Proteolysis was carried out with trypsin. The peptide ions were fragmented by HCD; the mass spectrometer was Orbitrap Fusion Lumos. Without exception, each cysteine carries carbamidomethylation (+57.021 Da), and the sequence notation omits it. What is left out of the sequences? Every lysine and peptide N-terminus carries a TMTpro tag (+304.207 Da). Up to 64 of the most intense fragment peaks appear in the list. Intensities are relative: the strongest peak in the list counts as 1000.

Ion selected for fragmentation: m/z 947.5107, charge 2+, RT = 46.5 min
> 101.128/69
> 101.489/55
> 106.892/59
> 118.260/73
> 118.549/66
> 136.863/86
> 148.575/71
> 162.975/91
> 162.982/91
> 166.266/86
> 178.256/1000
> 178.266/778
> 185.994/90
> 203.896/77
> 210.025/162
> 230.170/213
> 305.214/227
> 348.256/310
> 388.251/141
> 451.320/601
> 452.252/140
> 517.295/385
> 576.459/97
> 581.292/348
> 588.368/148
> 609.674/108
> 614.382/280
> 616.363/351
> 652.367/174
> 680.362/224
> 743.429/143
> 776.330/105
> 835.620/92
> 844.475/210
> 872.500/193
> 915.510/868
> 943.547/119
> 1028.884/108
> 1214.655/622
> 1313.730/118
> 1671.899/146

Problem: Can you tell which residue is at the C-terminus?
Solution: K, lysine.

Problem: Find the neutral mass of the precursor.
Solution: Neutral mass: 1893.007 Da; formula: (m/z − 1.00728) × 2.

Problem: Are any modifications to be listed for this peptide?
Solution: Yes: oxidation on M1.

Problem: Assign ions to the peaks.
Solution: {"y1": 451.320, "y2": 614.382, "y3": 743.429, "y4": 844.475, "y5": 943.547, "y8": 1214.655, "y9": 1313.730, "b1": 452.252, "b2": 581.292, "b3": 680.362, "b2-CH4SO": 517.295, "b3-CH4SO": 616.363, "a3": 652.367, "precursor-CH4SO++": 915.510, "whole tag": 305.214}

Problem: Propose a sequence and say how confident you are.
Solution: M(ox)EVPSSVTEYK - 99%

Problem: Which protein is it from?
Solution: Mannose-6-phosphate isomerase (Mpi, Q924M7), residues 350 to 360.

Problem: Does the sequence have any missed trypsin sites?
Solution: No.

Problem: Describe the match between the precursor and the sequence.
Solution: The m/z should be 947.5098 in theory, so the error is +0.9 ppm.